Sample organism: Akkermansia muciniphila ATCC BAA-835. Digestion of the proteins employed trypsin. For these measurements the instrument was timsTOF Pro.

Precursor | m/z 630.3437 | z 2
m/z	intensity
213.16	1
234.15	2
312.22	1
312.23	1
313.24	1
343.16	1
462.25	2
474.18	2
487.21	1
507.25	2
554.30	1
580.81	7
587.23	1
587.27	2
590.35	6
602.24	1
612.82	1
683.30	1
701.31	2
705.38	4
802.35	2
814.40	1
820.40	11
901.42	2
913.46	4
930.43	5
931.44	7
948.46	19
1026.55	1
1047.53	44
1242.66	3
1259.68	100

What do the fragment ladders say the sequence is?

Precursor m/z 630.3437 at 2+ works out to 1258.673 Da neutral mass.

y ions: C-terminus first, starting mass water plus a proton (19.018):
y2 234.15: +215.13 = possibly K + S
y4 462.25: +228.10 = possibly D + L/I, or E + V, or M + P, or N + N
y5 590.35: +128.10 = K
y6 705.38: +115.03 = D
y7 820.40: +115.02 = D
y8 948.46: +128.06 = Q
y9 1047.53: +99.07 = V
Gap between the last y ion and the whole peptide (MH+): 212.15 = possibly L/I + V

b ladder (N-terminus first), start = proton (1.007):
b2 213.16: +212.15 = possibly L/I + V
b3 312.23: +99.07 = V
b? 913.46: +601.23 = an open gap
b? 1026.55: +113.09 = L/I
Interval from the last b ion to the full peptide (MH+ less H2O): 215.12 = possibly K + S

Across the two ladders, b 913.46 to the complement of y 462.25: 115.02 = D

These singly charged ions give only part of the sequence: (212.15 Da)VQDDKDL(215.13 Da). Each L may be isoleucine.

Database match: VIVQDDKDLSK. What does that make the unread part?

The gap of 212.15 is VI, calculated 212.152.
The gap of 215.13 is SK, calculated 215.127.
Total: 1258.677 Da calculated, 1258.673 Da from the precursor.

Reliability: very strong
Interpreted peaks:
precursor: 1259.68
y9: 1047.53
y8: 948.46
y7: 820.40
y8-NH3: 931.44
y10++: 580.81
y5: 590.35
y6: 705.38
b8: 913.46
y4: 462.25
int. DDKD: 474.18
y2: 234.15
b2: 213.16
b9: 1026.55
int. VQD: 343.16
b3: 312.23
int. QDDK: 487.21